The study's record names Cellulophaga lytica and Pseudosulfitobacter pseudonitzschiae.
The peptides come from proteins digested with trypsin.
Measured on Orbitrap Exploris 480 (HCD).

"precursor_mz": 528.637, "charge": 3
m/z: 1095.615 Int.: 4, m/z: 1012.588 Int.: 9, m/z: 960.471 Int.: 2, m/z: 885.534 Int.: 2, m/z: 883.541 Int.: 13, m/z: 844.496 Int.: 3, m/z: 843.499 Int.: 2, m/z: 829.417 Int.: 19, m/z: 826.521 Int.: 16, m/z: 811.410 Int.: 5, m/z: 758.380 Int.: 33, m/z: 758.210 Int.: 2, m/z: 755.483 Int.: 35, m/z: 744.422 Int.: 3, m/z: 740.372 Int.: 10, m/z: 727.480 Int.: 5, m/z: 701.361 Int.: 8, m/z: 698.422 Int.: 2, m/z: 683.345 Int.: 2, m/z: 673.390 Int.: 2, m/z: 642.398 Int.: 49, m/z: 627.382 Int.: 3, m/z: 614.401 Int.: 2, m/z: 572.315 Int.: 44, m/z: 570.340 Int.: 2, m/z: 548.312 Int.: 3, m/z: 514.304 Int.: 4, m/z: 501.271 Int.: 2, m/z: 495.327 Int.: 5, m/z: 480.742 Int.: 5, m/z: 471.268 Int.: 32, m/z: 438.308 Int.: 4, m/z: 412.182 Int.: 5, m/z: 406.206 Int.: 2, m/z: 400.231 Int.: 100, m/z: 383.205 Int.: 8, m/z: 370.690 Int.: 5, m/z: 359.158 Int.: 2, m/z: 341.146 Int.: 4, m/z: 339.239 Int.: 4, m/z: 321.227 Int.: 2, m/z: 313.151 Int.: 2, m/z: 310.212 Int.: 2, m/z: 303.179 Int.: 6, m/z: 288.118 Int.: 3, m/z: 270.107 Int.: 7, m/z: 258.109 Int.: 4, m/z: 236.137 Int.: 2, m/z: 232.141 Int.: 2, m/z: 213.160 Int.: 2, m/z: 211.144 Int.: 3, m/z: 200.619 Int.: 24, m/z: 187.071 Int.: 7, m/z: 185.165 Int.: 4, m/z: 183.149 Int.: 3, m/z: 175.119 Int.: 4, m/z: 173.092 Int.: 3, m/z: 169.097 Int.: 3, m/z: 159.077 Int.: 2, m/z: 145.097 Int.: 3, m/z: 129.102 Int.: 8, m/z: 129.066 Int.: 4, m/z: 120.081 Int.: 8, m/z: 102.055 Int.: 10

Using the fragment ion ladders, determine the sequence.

Precursor: m/z 528.637; charge: 3+; neutral mass: 1582.889 Da.

y ladder from the C-terminus, baseline water + proton = 19.018:
y1 175.119: +156.101 = R
y2 232.141: +57.022 = G
y3 303.179: +71.038 = A
y4 400.231: +97.052 = P
y5 471.268: +71.037 = A
y6 572.315: +101.047 = T
y7 701.361: +129.046 = E
y8 758.380: +57.019 = G
y9 829.417: +71.037 = A
Delta (MH+ - last y): 754.48 = residues not identified by this step

b series (read from the N-terminus; start 1.007, a proton):
b 339.239: +338.232 = residues not identified by this step
b 438.308: +99.069 = V
b 495.327: +57.019 = G
b 642.398: +147.071 = F
b 755.483: +113.085 = L/I
b 826.521: +71.038 = A
b 883.541: +57.020 = G
b 1012.588: +129.047 = E

From these steps alone: {338.232}VGFLAGETAPAGR. Read L as L or I.

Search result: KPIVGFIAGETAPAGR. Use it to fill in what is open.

338.232 = KPI (calculated 338.232)
Its calculated mass is 1582.883 Da, and the precursor gives 1582.889.

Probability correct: 99%
Annotated peaks: 102.06 is immonium E; 120.08 is immonium F; 129.07 is internal-AG; 145.10 is internal-TA-CO; 159.08 is internal-GE-CO; 169.10 is internal-AP; 173.09 is internal-TA; 175.12 is y1; 185.17 is internal-IV-CO; 187.07 is internal-GE; 200.62 is y4++; 211.14 is b4-NH3++; 213.16 is internal-IV; 232.14 is y2; 236.14 is y5++; 258.11 is internal-AGE; 270.11 is internal-GET-H2O; 288.12 is internal-GET; 303.18 is y3; 310.21 is internal-PIV; 321.23 is b3-H2O; 339.24 is b3; 359.16 is internal-AGET; 370.69 is y8-H2O++; 383.21 is y4-NH3; 400.23 is y4; 406.21 is y9-H2O++; 438.31 is b4; 471.27 is y5; 495.33 is b5; 514.30 is internal-PIVGF; 548.31 is b11-H2O++; 572.32 is y6; 614.40 is a6; 642.40 is b6; 683.35 is y7-H2O; 701.36 is y7; 740.37 is y8-H2O; 755.48 is b7; 758.38 is y8; 811.41 is y9-H2O; 826.52 is b8; 829.42 is y9; 883.54 is b9; 1012.59 is b10; 1095.62 is b11-H2O